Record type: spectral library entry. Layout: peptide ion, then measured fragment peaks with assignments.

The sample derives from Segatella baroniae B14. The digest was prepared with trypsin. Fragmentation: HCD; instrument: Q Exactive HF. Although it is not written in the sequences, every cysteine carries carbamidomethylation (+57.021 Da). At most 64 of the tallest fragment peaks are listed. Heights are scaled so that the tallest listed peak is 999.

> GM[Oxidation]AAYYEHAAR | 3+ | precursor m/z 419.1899
87.056 127
88.040 135
91.055 50
102.056 91 Imm-E
110.072 305 Imm-H
113.071 137
115.087 100 internal AA-CO
124.040 855
129.103 261
130.087 235
136.076 999 Imm-Y
141.066 279 b2-CH4SO
143.082 106 internal AA
147.113 375
149.024 65
169.133 77
171.077 83
175.119 195 y1
188.038 255
188.103 88
205.064 211 b2
207.113 134 internal AY-CO
212.103 64 b3-CH4SO
227.630 223 y4^2
233.132 106
235.106 56 internal AY
246.157 102 y2
260.197 230
261.125 47
276.101 52 b3
283.145 112 y5-H2O^2
292.154 56 y5^2
299.139 170
306.145 73 internal AAY
317.193 357 y3
362.137 48
373.683 235 y6^2
378.205 52
378.849 65
386.714 81
387.201 72
397.857 140 p-CH4SO^3
410.204 64
440.178 55
446.204 65 b5-CH4SO
454.253 484 y4
455.209 254
490.734 146 y8^2
506.304 68
526.251 92 y9^2
551.268 99
557.331 112
565.285 53 y5-H2O
576.299 112
583.296 430 y5
609.264 51 b6-CH4SO
621.330 145
658.376 48
668.364 72
722.377 58
732.363 132
741.365 125
746.359 513 y6
909.421 181 y7
How sure: 99%

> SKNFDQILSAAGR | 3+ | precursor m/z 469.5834
101.071 33 Imm-Q
103.054 32
120.081 482 Imm-F
129.102 151
130.065 48
131.081 43 internal SA-CO
136.076 129
147.113 35
158.092 74 y1-NH3
159.076 41 internal SA
173.129 23 internal LS-CO
175.119 107 y1
187.144 26
191.118 25
201.123 32 internal LS
207.113 60
215.114 61 y2-NH3
216.135 41 b2
217.097 71
232.140 44 y2
234.123 90 internal NF-CO
235.107 75 internal FD-CO
244.092 32 internal DQ
244.165 103
262.118 48 internal NF
263.101 69 internal FD
285.155 36
286.151 83 y3-NH3
296.639 26 b5^2
303.177 139 y3
330.177 25 b3
360.669 44 b6^2
374.214 201 y4
375.213 31
391.234 23
394.701 25
403.213 25
443.235 35 y5-H2O
444.219 33 y5-NH3
461.246 999 y5
477.247 42 b4
484.324 37
505.204 37 internal NFDQ
505.276 30
546.266 32
546.352 23
556.321 57 y6-H2O
574.332 505 y6
592.273 77 b5
604.343 25
609.305 35
657.390 26
658.387 31
675.387 110
685.289 25
687.418 48 y7
702.319 42 b6-H2O
703.305 79 b6-NH3
720.330 162 b6
790.408 78
815.403 27 b7-H2O
816.391 37 b7-NH3
832.463 39
833.415 104 b7
How sure: 98%

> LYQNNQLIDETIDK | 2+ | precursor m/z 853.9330
129.102 109 y1-H2O
130.086 80 y1-NH3
136.076 810 Imm-Y
147.113 169 y1
181.097 76
225.098 60
226.082 126
243.108 204 internal QN
249.159 770 a2
262.139 516 y2
277.154 245 b2
292.128 244 internal YQ
323.098 78
328.113 69 internal DET-H2O
340.124 149
346.125 85 internal DET
356.195 67 internal NQL
357.151 203 internal QNN
375.223 205 y3
405.213 147 b3
434.127 75
441.197 93
451.156 122
453.208 81
459.206 77 internal IDET
468.183 252
470.234 112 internal NNQL
476.271 367 y4
519.248 62
536.245 81
554.283 75
564.239 124
581.268 203
587.304 134 y5-H2O
588.281 63 y5-NH3
605.313 401 y5
616.273 103 b5-NH3
633.298 111 b5
694.351 78
698.341 77
698.836 102
699.329 75
702.332 64 y6-H2O
706.853 295 y12-H2O^2
716.350 56
720.340 999 y6
727.303 129
744.325 152 b6-NH3
761.357 75 b6
790.370 113
833.424 825 y7
843.409 67
857.412 104 b7-NH3
946.508 696 y8
1056.545 59
1057.544 207 y9-NH3
1074.565 208 y9
1171.583 75 y10-NH3
1188.610 319 y10
1285.629 148 y11-NH3
1302.651 567 y11
1396.663 59
1413.685 217 y12-NH3
1430.713 139 y12
How sure: 99%

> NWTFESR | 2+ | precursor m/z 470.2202
70.029 22
70.066 52
71.033 42
74.061 42 Imm-T
84.045 31 Imm-E-H2O
86.097 100
87.056 61 a1
88.040 187
102.056 24 Imm-E
120.081 62 Imm-F
130.066 431
130.087 21
132.081 51
136.076 91
142.061 145
147.113 22
158.095 36 y1-NH3
159.092 343 Imm-W
169.076 86
170.061 35
175.120 100 y1
183.113 27
186.091 25
187.087 42
199.087 90
200.140 107
214.099 25
221.129 45 internal TF-CO
228.135 22
238.098 22
239.086 78
242.093 21
244.166 96
245.124 57 y2-NH3
249.124 51 internal TF
256.109 182
262.151 423 y2
267.077 36
273.135 636 a2
283.119 46 b2-H2O
284.103 148 b2-NH3
301.130 125 b2
356.157 34
373.181 22 y3-H2O
374.168 26 y3-NH3
379.658 22
384.167 21 b3-H2O
388.665 36
391.194 150 y3
395.679 39
404.687 52 y6-NH3^2
453.192 98
461.708 69 p-NH3^2
521.240 24 y4-NH3
538.263 478 y4
583.345 28
595.284 54
621.300 64 y5-H2O
622.290 28 y5-NH3
639.311 999 y5
665.290 51
712.390 33
792.363 23
835.369 67
How sure: 99%

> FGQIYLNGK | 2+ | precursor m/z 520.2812
75.056 14
84.045 124 Imm-Q-NH3
84.081 48 Imm-K-NH3
86.097 81 Imm-L/I
101.071 335 Imm-Q
103.054 28
120.081 999 Imm-F
129.066 18
129.102 60 y1-H2O
130.086 20 y1-NH3
132.081 19
136.076 120 Imm-Y
147.113 40 y1
157.134 17
169.061 21
177.102 100 a2
186.087 76 internal GQ
186.123 17 y2-H2O
196.144 23
197.128 57
204.134 120 y2
205.097 150 b2
214.154 36 internal QI-CO
222.123 79
224.139 11
242.150 20 internal QI
249.159 53 internal IY-CO
254.150 18
256.129 18
273.156 11
277.154 75 internal IY
283.140 35
297.665 29 y5^2
299.170 40 internal GQI
300.166 11 y3-H2O
301.150 95 y3-NH3
305.160 40 a3
318.177 270 y3
333.155 228 b3
388.186 23
390.240 15 internal IYL
391.196 23 internal YLN
396.225 18
401.219 28
405.217 11
409.231 137
413.254 11
414.234 50 y4-NH3
418.243 22 a4
431.260 190 y4
446.240 12 b4
448.219 12 internal YLNG
462.233 19 internal GQIY
530.296 11
564.280 12
576.315 21
577.298 40 y5-NH3
594.324 341 y5
690.379 18 y6-NH3
707.408 213 y6
818.441 44 y7-NH3
835.467 26 y7
875.462 50 y8-NH3
892.487 119 y8
How sure: 99%

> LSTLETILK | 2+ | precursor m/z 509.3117
74.061 99 Imm-T
84.045 95 Imm-E-H2O
84.081 32 Imm-K-NH3
86.097 999 Imm-L/I
101.071 28
104.053 22
115.087 204
120.081 146
125.107 41
129.102 46 y1-H2O
130.086 49 y1-NH3
143.081 112
147.113 93 y1
155.118 75
169.133 39
173.128 264 a2
175.119 63
183.113 37 b2-H2O
187.108 31
187.144 116 internal TL-CO
197.128 44 internal TL-H2O
200.103 29
201.123 142 b2
215.102 68
215.139 60 internal TL
260.196 102 y2
266.149 28
284.160 77 b3-H2O
308.162 26
322.186 22
326.170 44 internal TLE-H2O
344.182 63 internal TLE
356.688 27
358.730 30 y6^2
369.146 21
373.280 44 y3
400.248 29 y7-H2O^2
427.219 47
434.760 59
435.268 62
445.227 41 internal TLET
474.327 91 y4
477.260 95
496.239 27
514.248 29
516.764 23
517.257 58
525.769 132
534.343 26
540.302 39
585.359 25 y5-H2O
603.370 150 y5
609.314 34
618.308 24
626.823 37
627.330 51 b6-H2O
662.344 24
688.413 21
691.872 35
716.454 119 y6
732.440 37
817.501 138 y7
868.514 30
904.533 124 y8
How sure: 99%